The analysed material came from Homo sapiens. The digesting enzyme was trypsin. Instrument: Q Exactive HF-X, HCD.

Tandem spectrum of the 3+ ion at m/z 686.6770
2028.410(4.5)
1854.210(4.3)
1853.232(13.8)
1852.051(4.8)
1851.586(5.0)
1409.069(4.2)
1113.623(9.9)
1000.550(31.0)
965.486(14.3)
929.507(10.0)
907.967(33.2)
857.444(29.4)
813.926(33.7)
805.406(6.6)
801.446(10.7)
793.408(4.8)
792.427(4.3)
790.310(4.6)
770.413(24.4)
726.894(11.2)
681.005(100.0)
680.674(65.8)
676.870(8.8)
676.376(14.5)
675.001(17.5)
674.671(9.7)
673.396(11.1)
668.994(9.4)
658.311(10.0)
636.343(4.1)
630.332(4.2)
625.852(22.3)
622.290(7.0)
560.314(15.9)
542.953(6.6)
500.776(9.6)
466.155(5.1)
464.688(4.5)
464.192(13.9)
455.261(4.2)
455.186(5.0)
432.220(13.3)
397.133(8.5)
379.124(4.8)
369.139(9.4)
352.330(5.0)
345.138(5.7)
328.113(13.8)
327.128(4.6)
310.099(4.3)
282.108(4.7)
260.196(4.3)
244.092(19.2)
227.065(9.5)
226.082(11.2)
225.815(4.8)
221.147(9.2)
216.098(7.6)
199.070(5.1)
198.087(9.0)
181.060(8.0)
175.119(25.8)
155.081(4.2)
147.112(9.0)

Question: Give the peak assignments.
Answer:
681.005 → p-NH3+++
680.674 → p-H2O+++
813.926 → y14++
907.967 → y16++
1000.550 → y8
857.444 → y15++
175.119 → y1
770.413 → y13++
625.852 → y10++
244.092 → b2
560.314 → y4
676.376 → y11++
965.486 → y17++
464.192 → b9-H2O++
328.113 → b3-NH3
432.220 → y3
226.082 → b2-H2O
726.894 → y12++
673.396 → y5
801.446 → y6
929.507 → y7
1113.623 → y9
500.776 → y8++
227.065 → b2-NH3
216.098 → a2
805.406 → b15-NH3++
345.138 → b3
327.128 → b3-H2O
790.310 → b8-H2O
464.688 → b9-NH3++

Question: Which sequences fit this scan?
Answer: QDTSSSTTHLAQQLKQER (0.99)

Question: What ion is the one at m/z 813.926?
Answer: The peak at m/z 813.926 belongs to y14++, i.e. the last 14 residues (SSTTHLAQQLKQER), charge 2+.